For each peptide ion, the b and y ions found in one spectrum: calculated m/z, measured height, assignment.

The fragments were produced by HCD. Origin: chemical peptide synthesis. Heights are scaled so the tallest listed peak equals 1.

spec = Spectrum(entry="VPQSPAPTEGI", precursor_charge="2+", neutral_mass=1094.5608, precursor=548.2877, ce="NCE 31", productMz=[132.102, 189.123, 197.128, 318.166, 325.187, 412.219, 419.214, 509.272, 516.266, 580.309, 587.304, 677.362, 684.356, 778.409, 907.452, 964.473], ab=[0.58, 0.98, 0.09, 0.10, 0.06, 0.24, 0.05, 0.05, 0.41, 1.00, 0.03, 0.03, 0.04, 0.28, 0.35, 0.34], assignment=["y1", "y2", "b2", "y3", "b3", "b4", "y4", "b5", "y5", "b6", "y6", "b7", "y7", "b8", "b9", "b10"])

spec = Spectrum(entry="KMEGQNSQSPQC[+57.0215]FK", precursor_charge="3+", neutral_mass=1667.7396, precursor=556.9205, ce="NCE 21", productMz=[147.113, 294.181, 340.165, 344.658, 383.681, 388.174, 389.185, 452.203, 454.212, 491.227, 495.719, 548.248, 574.265, 679.323, 688.290, 688.308, 766.355, 775.340, 894.414, 903.399, 990.431], ab=[0.04, 0.04, 0.39, 0.04, 0.22, 0.29, 0.09, 0.14, 0.04, 0.05, 0.41, 0.27, 0.12, 1.00, 0.25, 0.25, 0.85, 0.14, 0.22, 0.12, 0.12], assignment=["y1", "y2", "y5^2+", "b6^2+", "y6^2+", "b7^2+", "b3", "b8^2+", "y3", "y8^2+", "b9^2+", "y9^2+", "b5", "y5", "b12^2+", "b6", "y6", "b7", "y7", "b8", "b9"])

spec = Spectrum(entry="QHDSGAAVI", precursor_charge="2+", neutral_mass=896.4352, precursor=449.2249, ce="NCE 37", productMz=[132.102, 231.170, 266.125, 381.152, 468.184, 525.205, 596.242, 667.279], ab=[1.00, 0.18, 0.28, 0.21, 0.16, 0.17, 0.72, 0.57], assignment=["y1", "y2", "b2", "b3", "b4", "b5", "b6", "b7"])

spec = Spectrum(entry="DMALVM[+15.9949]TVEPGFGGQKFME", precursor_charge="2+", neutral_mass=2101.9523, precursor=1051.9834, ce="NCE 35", productMz=[148.060, 247.075, 279.101, 318.112, 426.169, 431.196, 530.264, 549.258, 554.264, 677.300, 682.323, 739.344, 778.347, 796.366, 877.416, 943.434, 1000.456, 1006.458, 1097.508, 1226.551, 1325.620, 1426.667], ab=[0.05, 0.43, 0.06, 1.00, 0.02, 0.41, 0.14, 0.02, 0.22, 0.09, 0.04, 0.09, 0.09, 0.20, 0.02, 0.07, 0.07, 0.01, 0.95, 0.13, 0.06, 0.04], assignment=["y1", "b2", "y2", "b3", "y3", "b4", "b5", "y10^2+", "y4", "b6", "y5", "y6", "b7", "y7", "b8", "y8", "y9", "b9", "y10", "y11", "y12", "y13"])

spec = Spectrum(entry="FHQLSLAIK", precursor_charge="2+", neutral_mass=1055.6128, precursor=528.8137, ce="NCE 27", productMz=[147.113, 260.197, 285.135, 331.234, 413.193, 455.279, 531.350, 644.434, 772.493, 797.430, 910.515], ab=[0.43, 0.23, 1.00, 0.12, 0.18, 0.68, 0.12, 0.30, 0.81, 0.27, 0.15], assignment=["y1", "y2", "b2", "y3", "b3", "y8^2+", "y5", "y6", "y7", "b7", "b8"])

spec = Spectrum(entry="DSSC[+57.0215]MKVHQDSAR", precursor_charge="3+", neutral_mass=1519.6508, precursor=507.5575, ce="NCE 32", productMz=[175.119, 203.066, 333.188, 357.170, 448.215, 470.752, 536.272, 576.274, 616.287, 659.803, 713.333], ab=[0.44, 0.27, 0.25, 0.31, 0.58, 0.29, 0.43, 0.74, 0.73, 1.00, 0.49], assignment=["y1", "b2", "y3", "y6^2+", "y4", "y8^2+", "y9^2+", "y5", "y10^2+", "y11^2+", "y6"])

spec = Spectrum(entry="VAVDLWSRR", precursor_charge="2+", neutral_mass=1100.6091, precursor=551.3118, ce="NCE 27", productMz=[171.113, 175.119, 270.181, 331.220, 359.211, 385.208, 416.725, 418.252, 466.259, 498.292, 501.778, 604.331, 684.372, 717.415, 832.442, 927.505, 931.511], ab=[0.16, 0.18, 0.03, 0.02, 1.00, 0.07, 0.06, 0.03, 0.14, 0.03, 0.14, 0.06, 0.01, 0.06, 0.04, 0.11, 0.02], assignment=["b2", "y1", "b3", "y2", "y5^2+", "b4", "y6^2+", "y3", "y7^2+", "b5", "y8^2+", "y4", "b6", "y5", "y6", "b8", "y7"])

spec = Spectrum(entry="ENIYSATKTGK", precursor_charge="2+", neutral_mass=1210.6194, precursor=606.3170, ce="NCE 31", productMz=[147.113, 204.134, 244.093, 305.182, 357.177, 428.232, 433.277, 534.325, 541.796, 605.362, 692.394, 855.457, 968.541], ab=[0.17, 0.15, 0.94, 0.12, 0.25, 0.09, 0.12, 0.08, 0.09, 0.30, 0.74, 1.00, 0.24], assignment=["y1", "y2", "b2", "y3", "b3", "y8^2+", "y4", "y5", "y10^2+", "y6", "y7", "y8", "y9"])

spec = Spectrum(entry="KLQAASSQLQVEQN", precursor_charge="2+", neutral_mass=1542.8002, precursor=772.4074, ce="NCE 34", productMz=[133.061, 242.186, 261.119, 370.245, 390.162, 407.725, 441.282, 464.267, 489.230, 512.319, 528.296, 577.830, 599.351, 617.289, 642.351, 686.383, 814.442, 927.526, 1055.584, 1154.653, 1283.695], ab=[0.43, 0.07, 0.55, 0.23, 0.14, 0.13, 0.23, 0.23, 0.05, 0.47, 0.10, 0.10, 0.25, 0.04, 0.02, 0.25, 1.00, 0.63, 0.64, 0.23, 0.12], assignment=["y1", "b2", "y2", "b3", "y3", "b8^2+", "b4", "b9^2+", "y4", "b5", "b10^2+", "b11^2+", "b6", "y5", "b12^2+", "b7", "b8", "b9", "b10", "b11", "b12"])